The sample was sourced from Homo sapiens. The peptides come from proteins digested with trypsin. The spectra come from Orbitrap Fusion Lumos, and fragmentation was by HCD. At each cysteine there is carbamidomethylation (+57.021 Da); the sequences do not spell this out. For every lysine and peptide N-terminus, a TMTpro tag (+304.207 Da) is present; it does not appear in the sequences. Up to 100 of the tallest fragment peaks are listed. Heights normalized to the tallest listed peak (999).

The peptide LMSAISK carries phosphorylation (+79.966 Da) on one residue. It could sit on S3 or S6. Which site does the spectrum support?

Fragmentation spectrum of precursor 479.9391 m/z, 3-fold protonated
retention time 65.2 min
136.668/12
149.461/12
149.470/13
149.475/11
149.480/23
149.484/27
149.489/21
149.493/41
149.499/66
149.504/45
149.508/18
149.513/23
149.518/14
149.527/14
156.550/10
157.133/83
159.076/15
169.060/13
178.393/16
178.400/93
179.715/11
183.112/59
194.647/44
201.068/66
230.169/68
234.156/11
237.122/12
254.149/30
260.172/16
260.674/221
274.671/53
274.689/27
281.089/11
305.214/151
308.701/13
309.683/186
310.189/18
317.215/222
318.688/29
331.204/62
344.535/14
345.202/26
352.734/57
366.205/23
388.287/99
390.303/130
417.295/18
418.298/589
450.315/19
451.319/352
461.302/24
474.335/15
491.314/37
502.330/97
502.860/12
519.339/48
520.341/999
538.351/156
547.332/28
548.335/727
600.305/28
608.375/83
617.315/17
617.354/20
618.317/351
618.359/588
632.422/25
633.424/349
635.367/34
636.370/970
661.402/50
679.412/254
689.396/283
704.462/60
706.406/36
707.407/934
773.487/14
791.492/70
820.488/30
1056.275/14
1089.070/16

site: S6 | peptide: LMSAIS(ph)K. Placement on S6 fits y2 at 618.317, b3 at 636.370 and b4 at 707.407; placement on S3 does not.

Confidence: 0.99
Peak identities: int. SA (159.076) | y2-H3PO4(2+) (260.674) | int. IS(ph) (281.089) | intact tag (305.214) | y3-H3PO4(2+) (317.215) | y4-H3PO4(2+) (352.734) | y3(2+) (366.205) | a1 (390.303) | b1 (418.298) | y1 (451.319) | y2-H3PO4 (520.341) | y2-H2O (600.305) | a3 (608.375) | y2 (618.317) | b3-H2O (618.359) | y3-H3PO4 (633.424) | b3 (636.370) | a4 (679.412) | b4-H2O (689.396) | y4-H3PO4 (704.462) | b4 (707.407) | y5-H3PO4 (791.492) | b5 (820.488)